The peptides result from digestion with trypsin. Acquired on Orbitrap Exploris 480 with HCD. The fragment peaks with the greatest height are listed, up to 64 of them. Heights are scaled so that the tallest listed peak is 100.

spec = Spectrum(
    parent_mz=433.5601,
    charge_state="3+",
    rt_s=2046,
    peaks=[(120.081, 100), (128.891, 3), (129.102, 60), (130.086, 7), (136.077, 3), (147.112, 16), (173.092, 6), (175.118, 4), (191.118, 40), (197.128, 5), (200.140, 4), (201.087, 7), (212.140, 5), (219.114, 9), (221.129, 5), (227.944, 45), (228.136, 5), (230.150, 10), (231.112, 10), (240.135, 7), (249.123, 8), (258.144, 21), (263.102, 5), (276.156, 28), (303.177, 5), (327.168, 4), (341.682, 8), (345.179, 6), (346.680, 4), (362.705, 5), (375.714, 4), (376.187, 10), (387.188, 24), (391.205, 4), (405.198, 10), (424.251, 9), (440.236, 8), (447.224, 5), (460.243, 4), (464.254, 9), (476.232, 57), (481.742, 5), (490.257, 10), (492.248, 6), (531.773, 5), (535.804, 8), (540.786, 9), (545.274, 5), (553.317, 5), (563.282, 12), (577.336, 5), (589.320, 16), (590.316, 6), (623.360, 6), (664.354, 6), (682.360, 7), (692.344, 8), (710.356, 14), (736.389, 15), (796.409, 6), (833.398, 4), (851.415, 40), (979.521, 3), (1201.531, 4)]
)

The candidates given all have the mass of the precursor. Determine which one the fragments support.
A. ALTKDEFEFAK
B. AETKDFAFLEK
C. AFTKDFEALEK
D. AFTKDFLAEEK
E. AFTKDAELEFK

Answer: D, AFTKDFLAEEK. b and y ions matched to peaks: 1 for A, 3 for B, 11 for C, 13 for D and 8 for E.

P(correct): 99%
Peaks accounted for: imm. F = 120.081, y1-18 = 129.102, y1-17 = 130.086, y1 = 147.112, internal-AE-28 = 173.092, a2 = 191.118, internal-AE = 201.087, internal-TK-18 = 212.140, b2 = 219.114, internal-FT-28 = 221.129, internal-TK = 230.150, internal-FT-18 = 231.112, internal-FT = 249.123, y2-18 = 258.144, internal-DF = 263.102, y2 = 276.156, internal-TKD-18 = 327.168, internal-TKD = 345.179, b6-18^2 = 346.680, internal-DFL = 376.187, y3-18 = 387.188, y3 = 405.198, internal-DFLA = 447.224, y4 = 476.232, y8-17^2 = 481.742, y8^2 = 490.257, internal-FTKD = 492.248, y9-18^2 = 531.773, y9^2 = 540.786, b5-18 = 545.274, b5 = 563.282, y5 = 589.320, a6 = 682.360, b6-18 = 692.344, b6 = 710.356, y6 = 736.389, y7-18 = 833.398, y7 = 851.415, y8 = 979.521